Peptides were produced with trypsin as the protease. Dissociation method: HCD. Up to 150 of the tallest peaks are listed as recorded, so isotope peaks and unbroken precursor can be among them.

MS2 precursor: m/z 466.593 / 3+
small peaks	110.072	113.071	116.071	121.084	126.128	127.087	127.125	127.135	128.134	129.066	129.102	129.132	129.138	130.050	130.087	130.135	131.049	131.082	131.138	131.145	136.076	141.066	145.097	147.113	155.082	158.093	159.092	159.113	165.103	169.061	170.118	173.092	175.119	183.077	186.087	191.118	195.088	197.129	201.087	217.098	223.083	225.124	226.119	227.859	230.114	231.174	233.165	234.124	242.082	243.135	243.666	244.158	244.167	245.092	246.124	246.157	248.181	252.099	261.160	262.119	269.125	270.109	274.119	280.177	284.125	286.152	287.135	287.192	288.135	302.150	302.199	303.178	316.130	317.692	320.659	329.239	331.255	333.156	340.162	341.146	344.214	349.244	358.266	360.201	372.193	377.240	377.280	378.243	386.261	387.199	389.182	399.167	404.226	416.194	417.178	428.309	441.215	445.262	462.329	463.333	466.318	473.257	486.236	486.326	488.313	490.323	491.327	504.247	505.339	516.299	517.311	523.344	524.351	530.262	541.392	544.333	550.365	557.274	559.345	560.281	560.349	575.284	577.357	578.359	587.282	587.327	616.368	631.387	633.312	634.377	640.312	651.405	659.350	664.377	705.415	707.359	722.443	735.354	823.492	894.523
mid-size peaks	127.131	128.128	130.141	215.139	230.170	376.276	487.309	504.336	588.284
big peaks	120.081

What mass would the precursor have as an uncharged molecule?
Neutral mass = 3 × (m/z − 1.00728) = 1396.757 Da.

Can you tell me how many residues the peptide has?
Peptide length = 10 residues.

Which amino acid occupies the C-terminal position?
Lysine, K.

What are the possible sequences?
1. EIFNATAFQK(+229.16) (0.99)

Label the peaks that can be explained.
imm(F): 120.081
y_1: 376.276
y_2: 504.336
tag reporter: 130.141
tag reporter: 128.128
whole tag: 230.170
tag reporter: 127.131
y_2-NH3: 487.309
a_2: 215.139
tag reporter: 131.138
internal FN: 262.119
tag reporter: 131.145
tag reporter: 130.135
y_3: 651.405
internal NAT-H2O: 269.125
tag reporter: 129.138
tag reporter: 126.128
tag reporter: 129.132
y_4: 722.443
imm(F) 13C: 121.084
tag reporter: 128.134
internal NA: 186.087
b_2: 243.135
tag reporter: 127.125
internal NA-CO: 158.093
internal FNA: 333.156
y_2-NH3 2+: 244.158
internal AT-H2O: 155.082
internal AT: 173.092
b_5-H2O: 557.274
b_3-H2O: 372.193
b_2-H2O: 225.124
internal FN-CO: 234.124
y_2-H2O: 486.326
internal IF-CO: 233.165
y_1-H2O: 358.266
b_4-H2O: 486.236
internal AT-CO: 145.097
y_2 13C: 505.339
y_1 13C: 377.280
y_2-NH3 13C: 488.313
whole tag 13C: 231.174
y_5: 823.492
y_3-NH3: 634.377
internal IF: 261.160
internal NAT: 287.135
y_3-NH3 2+: 317.692
b_4: 504.247
b_5: 575.284
y_6: 894.523
y_4-NH3: 705.415
tag reporter: 127.135